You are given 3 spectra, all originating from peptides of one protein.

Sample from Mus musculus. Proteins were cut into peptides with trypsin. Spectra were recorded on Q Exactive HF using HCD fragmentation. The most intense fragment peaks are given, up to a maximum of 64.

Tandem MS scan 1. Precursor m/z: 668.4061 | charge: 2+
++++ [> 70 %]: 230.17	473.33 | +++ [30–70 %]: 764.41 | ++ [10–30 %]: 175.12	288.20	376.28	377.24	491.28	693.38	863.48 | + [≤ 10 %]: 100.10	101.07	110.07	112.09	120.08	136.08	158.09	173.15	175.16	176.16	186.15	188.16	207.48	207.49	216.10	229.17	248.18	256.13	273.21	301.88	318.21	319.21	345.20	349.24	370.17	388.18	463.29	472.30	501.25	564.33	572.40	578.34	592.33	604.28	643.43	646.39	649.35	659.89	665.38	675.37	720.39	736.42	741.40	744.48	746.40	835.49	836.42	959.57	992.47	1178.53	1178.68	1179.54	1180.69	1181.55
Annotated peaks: 376.28 = y1 | 473.33 = y2 | 572.40 = y3 | 643.43 = y4 | 744.48 = y5 | 959.57 = y7 | 377.24 = b1 | 491.28 = b2 | 592.33 = b3 | 693.38 = b4 | 764.41 = b5 | 863.48 = b6 | 675.37 = b4-H2O | 746.40 = b5-H2O | 349.24 = a1 | 463.29 = a2 | 564.33 = a3 | 665.38 = a4 | 736.42 = a5 | 835.49 = a6 | 659.89 = prec-NH3²⁺ | 216.10 = internal NT | 388.18 = internal NTTA | 120.08 = imm F | 230.17 = whole tag
Rank 1: [TMT6plex]-FNTTAVPK[TMT6plex] (confident, 99%)

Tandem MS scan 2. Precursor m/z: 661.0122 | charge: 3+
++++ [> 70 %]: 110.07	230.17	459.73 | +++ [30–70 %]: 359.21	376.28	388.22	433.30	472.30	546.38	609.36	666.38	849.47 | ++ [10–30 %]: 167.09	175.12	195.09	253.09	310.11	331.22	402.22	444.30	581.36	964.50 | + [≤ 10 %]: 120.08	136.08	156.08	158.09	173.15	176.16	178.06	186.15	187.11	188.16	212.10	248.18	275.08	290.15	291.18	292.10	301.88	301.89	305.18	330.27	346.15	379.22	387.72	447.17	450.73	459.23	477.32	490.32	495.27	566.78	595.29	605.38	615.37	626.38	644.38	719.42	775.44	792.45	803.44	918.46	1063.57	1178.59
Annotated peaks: 376.28 = y1 | 433.30 = y2 | 546.38 = y3 | 792.45 = y5 | 849.47 = y6 | 964.50 = y7 | 1063.57 = y8 | 1178.59 = y9 | 359.21 = b1 | 472.30 = b2 | 609.36 = b3 | 305.18 = b3²⁺ | 666.38 = b4 | 803.44 = b5 | 402.22 = b5²⁺ | 918.46 = b6 | 459.73 = b6²⁺ | 566.78 = b8²⁺ | 595.29 = b9²⁺ | 644.38 = y4-NH3 | 387.72 = y5-H2O²⁺ | 450.73 = b6-H2O²⁺ | 331.22 = a1 | 444.30 = a2 | 581.36 = a3 | 775.44 = a5 | 167.09 = internal HG-CO | 195.09 = internal HG | 253.09 = internal HD | 310.11 = internal GHD | 447.17 = internal HGHD | 110.07 = imm H | 230.17 = whole tag
Rank 1: [TMT6plex]-EIHGHDVDGMDLGK[TMT6plex] (confident, 99%)

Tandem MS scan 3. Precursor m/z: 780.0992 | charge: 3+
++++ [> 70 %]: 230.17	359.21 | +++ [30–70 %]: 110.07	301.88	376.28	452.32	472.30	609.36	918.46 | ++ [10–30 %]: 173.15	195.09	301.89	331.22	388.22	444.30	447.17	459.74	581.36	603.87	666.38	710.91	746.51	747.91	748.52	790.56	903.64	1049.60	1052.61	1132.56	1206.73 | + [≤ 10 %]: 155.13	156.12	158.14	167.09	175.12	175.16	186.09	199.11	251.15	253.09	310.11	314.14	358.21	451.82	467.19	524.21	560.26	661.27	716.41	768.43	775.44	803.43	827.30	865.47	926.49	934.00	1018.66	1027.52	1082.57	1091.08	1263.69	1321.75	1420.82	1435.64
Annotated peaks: 376.28 = y1 | 790.56 = y3 | 903.64 = y4 | 452.32 = y4²⁺ | 1018.66 = y5 | 1206.73 = y7 | 603.87 = y7²⁺ | 1321.75 = y8 | 1420.82 = y9 | 710.91 = y9²⁺ | 768.43 = y10²⁺ | 865.47 = y12²⁺ | 934.00 = y13²⁺ | 359.21 = b1 | 472.30 = b2 | 609.36 = b3 | 666.38 = b4 | 803.43 = b5 | 918.46 = b6 | 459.74 = b6²⁺ | 1132.56 = b8 | 1435.64 = b11 | 331.22 = a1 | 444.30 = a2 | 581.36 = a3 | 775.44 = a5 | 167.09 = internal HG-CO | 195.09 = internal HG | 251.15 = internal IH | 253.09 = internal HD | 310.11 = internal GHD | 447.17 = internal HGHD | 467.19 = internal HDVD | 110.07 = imm H | 230.17 = whole tag
Rank 1: [TMT6plex]-EIHGHDVDGMDLGK[TMT6plex]K[TMT6plex] (confident, 99%)

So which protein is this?
Myozenin-2 (Myoz2, Q9JJW5).

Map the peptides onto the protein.
EIHGHDVDGMDLGK (21-34), EIHGHDVDGMDLGKK (21-35), FNTTAVPK (139-146).

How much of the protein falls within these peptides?
A total of 23 of 264 residues (9%).